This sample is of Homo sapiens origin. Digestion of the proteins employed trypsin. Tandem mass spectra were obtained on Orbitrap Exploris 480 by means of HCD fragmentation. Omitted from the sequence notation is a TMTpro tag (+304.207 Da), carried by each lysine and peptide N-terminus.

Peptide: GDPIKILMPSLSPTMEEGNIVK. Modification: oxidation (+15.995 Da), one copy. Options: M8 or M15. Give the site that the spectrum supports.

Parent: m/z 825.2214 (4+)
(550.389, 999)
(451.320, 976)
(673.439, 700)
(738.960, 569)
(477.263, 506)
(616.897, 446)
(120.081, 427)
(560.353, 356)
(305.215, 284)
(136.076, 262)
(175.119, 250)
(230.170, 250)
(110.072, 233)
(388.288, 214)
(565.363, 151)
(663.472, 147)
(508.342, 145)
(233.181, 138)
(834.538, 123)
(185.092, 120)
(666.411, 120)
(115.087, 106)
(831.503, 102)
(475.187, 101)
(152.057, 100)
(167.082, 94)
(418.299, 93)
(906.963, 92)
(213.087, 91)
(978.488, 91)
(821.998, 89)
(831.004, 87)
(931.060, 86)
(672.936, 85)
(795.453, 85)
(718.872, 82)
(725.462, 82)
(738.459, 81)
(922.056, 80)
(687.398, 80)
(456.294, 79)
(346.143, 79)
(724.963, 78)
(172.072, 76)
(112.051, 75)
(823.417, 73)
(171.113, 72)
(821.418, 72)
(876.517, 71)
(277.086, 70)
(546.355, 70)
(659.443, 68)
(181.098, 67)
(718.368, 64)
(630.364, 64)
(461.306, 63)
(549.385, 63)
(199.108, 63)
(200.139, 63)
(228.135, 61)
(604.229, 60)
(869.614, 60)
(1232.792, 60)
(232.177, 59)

Ion(s) b8++ at 738.960, b10++ at 831.004 and b12++ at 931.060: match for M15, no match for M8. The site is M15, and the peptide is written GDPIKILMPSLSPTM[Oxidation]EEGNIVK.

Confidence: 0.99
Ion assignments:
y2: 550.389
y1: 451.320
b7++: 673.439
b8++: 738.960
b2: 477.263
b6++: 616.897
b5++: 560.353
cleaved tag: 305.215
y3: 663.472
y5: 834.538
internal PS: 185.092
b10++ isotope: 831.503
internal PTM[Oxidation]E: 475.187
internal PS-H2O: 167.082
internal DP: 213.087
b10-H2O++: 821.998
b10++: 831.004
b12++: 931.060
b12-H2O++: 922.056
b4: 687.398
internal PTM[Oxidation]: 346.143
internal GN: 172.072
internal PT-CO: 171.113
internal M[Oxidation]E: 277.086
internal PT-H2O: 181.098
internal PT: 199.108
internal NI-CO: 200.139
internal NI: 228.135
internal PTM[Oxidation]EE: 604.229
internal PIKIL: 869.614
b6: 1232.792